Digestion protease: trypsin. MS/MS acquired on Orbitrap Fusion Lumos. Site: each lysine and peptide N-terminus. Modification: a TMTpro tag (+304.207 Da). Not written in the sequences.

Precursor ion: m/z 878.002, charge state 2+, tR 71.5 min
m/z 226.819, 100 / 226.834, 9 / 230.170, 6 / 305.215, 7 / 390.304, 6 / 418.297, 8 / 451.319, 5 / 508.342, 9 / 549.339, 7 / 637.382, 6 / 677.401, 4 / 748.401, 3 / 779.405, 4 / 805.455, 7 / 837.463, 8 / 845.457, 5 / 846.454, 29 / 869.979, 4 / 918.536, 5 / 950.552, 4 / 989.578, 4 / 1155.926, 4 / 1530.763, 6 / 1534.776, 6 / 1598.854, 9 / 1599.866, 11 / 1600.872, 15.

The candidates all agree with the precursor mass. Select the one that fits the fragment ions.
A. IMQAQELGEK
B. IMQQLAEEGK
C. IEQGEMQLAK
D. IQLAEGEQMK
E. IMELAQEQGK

Option B: IMQQLAEEGK. Matched b and y ions by option: 5 for A, 11 for B, 2 for C, 2 for D and 4 for E.

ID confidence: confident, 99%
Peak identities:
  305.215 whole tag
  390.304 a1
  418.297 b1
  451.319 y1
  508.342 y2
  549.339 b2
  637.382 y3
  677.401 b3
  805.455 b4
  837.463 y5
  918.536 b5
  950.552 y6
  989.578 b6